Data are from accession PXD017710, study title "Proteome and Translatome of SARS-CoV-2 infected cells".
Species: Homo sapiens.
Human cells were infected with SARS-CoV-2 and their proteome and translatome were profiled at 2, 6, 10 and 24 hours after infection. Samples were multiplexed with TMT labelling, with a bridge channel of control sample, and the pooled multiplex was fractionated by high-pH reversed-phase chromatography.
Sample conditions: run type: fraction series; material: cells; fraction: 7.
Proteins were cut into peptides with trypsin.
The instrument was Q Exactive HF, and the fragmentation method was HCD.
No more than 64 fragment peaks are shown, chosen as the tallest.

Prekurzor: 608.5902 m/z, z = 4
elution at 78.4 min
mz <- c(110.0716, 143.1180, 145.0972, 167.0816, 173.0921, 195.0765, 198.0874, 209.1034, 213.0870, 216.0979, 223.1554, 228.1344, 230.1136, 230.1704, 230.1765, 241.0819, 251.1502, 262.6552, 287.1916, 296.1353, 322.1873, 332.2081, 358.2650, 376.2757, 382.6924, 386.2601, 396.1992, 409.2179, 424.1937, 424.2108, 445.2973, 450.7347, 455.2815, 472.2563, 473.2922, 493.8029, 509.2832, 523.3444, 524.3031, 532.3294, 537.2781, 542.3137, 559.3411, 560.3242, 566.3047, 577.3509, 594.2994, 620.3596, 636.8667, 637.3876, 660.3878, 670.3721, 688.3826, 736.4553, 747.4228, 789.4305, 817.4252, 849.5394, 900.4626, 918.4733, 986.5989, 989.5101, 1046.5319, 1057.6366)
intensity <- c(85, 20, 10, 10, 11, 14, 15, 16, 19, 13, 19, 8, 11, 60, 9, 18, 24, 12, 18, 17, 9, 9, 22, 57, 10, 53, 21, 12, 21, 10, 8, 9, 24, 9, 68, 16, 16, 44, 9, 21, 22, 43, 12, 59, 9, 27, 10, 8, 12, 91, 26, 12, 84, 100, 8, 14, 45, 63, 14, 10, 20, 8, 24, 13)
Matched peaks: 376.2757 is y1; 523.3444 is y2; 637.3876 is y3; 736.4553 is y4; 849.5394 is y5; 986.5989 is y6; 493.8029 is y6^2+; 1057.6366 is y7; 636.8667 is y10^2+; 287.1916 is b1; 386.2601 is b2; 473.2922 is b3; 560.3242 is b4; 688.3826 is b5; 817.4252 is b6; 918.4733 is b7; 989.5101 is b8; 1046.5319 is b9; 620.3596 is y3-17; 455.2815 is b3-18; 542.3137 is b4-18; 670.3721 is b5-18; 900.4626 is b7-18; 358.2650 is a2; 445.2973 is a3; 532.3294 is a4; 660.3878 is a5; 789.4305 is a6; 145.0972 is int(TA-28); 173.0921 is int(TA); 198.0874 is int(SQ-18); 209.1034 is int(AH); 216.0979 is int(SQ); 223.1554 is int(HL-28); 228.1344 is int(GIG); 230.1136 is int(TAG); 251.1502 is int(HL); 296.1353 is int(SAH); 322.1873 is int(AHL); 409.2179 is int(SAHL); 110.0716 is immonium H; 230.1704 is whole tag
Peptide candidates:
- (+229.16)-GVSSQETAGIGASAHLVNFK(+229.16) (firm, 99%)
Modifications: a TMT 6/10/11-plex tag on the N-terminus and a TMT 6/10/11-plex tag on K20 | Theoretical neutral mass: 2430.3273 Da | Precursor error: +1.8 ppm | Bonds covered: 17 of 19 | Protein match: Nicotinamide phosphoribosyltransferase (NAMPT, P43490) | Organism: Homo sapiens